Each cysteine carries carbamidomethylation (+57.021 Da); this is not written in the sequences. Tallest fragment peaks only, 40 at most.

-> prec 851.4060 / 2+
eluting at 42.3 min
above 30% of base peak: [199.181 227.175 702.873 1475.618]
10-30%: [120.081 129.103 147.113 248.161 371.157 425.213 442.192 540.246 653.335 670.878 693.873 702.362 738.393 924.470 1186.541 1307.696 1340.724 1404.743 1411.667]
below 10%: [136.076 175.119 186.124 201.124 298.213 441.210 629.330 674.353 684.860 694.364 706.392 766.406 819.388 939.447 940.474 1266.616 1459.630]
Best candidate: LISSDM(ox)DGTLLDSYR
Confidence: very strong
Modified residues: oxidation on M6
Molecular formula: C71H116N18O28S
Mass error: +2.8 ppm
Matched intensity: 35%
From protein: Cof-like hydrolase (ANACAC_00388, B0MA15)
Position in protein: 4-18
Protein's organism: Anaerostipes caccae
Fragment ions:
136.076: imm Y
175.119: y1+
199.181: a2+
227.175: b2+
425.213: y3+
540.246: y4+
653.335: y5+
766.406: y6+
924.470: y8+
1186.541: y10+
1475.618: y13+

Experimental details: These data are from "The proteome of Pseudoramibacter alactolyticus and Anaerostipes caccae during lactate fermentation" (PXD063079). Species listed for the study: Anaerostipes caccae and Pseudoramibacter alactolyticus. The peptides result from digestion with trypsin. Spectra from Q Exactive, fragmentation method HCD.